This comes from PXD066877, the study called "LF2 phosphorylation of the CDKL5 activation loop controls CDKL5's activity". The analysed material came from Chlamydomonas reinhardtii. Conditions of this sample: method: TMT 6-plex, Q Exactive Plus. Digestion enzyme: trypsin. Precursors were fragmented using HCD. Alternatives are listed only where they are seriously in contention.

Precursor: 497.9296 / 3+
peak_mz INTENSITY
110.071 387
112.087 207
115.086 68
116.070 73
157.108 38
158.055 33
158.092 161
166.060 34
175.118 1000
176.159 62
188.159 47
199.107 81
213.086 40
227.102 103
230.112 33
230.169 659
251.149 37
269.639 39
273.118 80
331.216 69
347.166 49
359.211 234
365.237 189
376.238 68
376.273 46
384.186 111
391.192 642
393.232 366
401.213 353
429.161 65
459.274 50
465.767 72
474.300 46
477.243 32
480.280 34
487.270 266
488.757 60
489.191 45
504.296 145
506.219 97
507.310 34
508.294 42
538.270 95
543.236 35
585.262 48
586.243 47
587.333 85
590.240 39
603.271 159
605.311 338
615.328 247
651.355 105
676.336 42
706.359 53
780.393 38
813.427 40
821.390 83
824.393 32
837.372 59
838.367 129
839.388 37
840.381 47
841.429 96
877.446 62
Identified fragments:
ion	m/z
y1	175.118
y3	401.213
y4	538.270
y4++	269.639
y5	651.355
y6	780.393
y7	877.446
b1	359.211
b2	487.270
b3	615.328
b5	841.429
y1-H2O	157.108
y1-NH3	158.092
y3-NH3	384.186
b5-NH3	824.393
a1	331.216
a2	459.274
a3	587.333
a5	813.427
int(PE-CO)	199.107
int(PE)	227.102
int(LH)	251.149
int(PELH)	477.243
Imm-H	110.071
Imm-R-NH3	112.087
cleaved tag	230.169
Likeliest peptide: (+229.16)-EQQPELHPER
Confidence: secure, 99%
Mods: a TMT 6/10/11-plex tag on the N-terminus; Error: -0.7 ppm; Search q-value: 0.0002; Species: Chlamydomonas reinhardtii; Observed mass: 1490.767 Da; Residues the ladder does not order: P8-E9